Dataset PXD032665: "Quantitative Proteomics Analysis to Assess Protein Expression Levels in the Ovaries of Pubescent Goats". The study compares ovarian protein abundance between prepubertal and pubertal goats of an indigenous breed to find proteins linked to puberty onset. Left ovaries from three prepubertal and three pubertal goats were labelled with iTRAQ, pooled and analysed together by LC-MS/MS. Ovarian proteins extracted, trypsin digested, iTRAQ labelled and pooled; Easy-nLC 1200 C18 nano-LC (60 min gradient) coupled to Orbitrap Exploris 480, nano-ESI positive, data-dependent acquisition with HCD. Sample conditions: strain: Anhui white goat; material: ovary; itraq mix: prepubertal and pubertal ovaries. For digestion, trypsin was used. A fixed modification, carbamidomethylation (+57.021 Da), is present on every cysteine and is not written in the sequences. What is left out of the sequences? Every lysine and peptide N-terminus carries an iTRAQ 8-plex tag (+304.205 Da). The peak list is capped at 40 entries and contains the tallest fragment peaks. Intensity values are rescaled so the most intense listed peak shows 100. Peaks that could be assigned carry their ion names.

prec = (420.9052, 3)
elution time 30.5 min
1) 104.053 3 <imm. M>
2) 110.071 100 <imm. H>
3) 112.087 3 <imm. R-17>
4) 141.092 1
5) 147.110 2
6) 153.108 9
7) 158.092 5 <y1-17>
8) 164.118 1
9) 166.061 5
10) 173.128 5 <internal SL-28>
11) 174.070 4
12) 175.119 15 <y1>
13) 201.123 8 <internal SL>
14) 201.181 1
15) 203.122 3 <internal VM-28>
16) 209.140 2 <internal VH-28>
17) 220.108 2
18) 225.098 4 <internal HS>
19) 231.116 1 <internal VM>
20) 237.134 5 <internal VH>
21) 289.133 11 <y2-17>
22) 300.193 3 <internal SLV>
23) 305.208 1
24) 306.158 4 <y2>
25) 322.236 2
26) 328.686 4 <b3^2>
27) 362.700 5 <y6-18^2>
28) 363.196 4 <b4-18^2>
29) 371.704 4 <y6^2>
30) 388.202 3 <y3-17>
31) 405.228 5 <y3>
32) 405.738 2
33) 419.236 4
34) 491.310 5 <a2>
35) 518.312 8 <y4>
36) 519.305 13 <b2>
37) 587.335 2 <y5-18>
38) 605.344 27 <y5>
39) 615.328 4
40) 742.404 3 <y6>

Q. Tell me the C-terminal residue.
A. Arginine, symbol R.

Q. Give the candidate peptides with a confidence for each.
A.
1. DVHSLVMR (99%)

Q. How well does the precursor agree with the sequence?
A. A theoretical m/z of 420.9060 puts the error at -2.0 ppm.

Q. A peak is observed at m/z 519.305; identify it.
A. The ion observed at m/z 519.305 is b2. It represents the first 2 residues (DV), charge 1+.

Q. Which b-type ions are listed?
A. b2 and b3.

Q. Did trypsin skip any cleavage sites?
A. None present.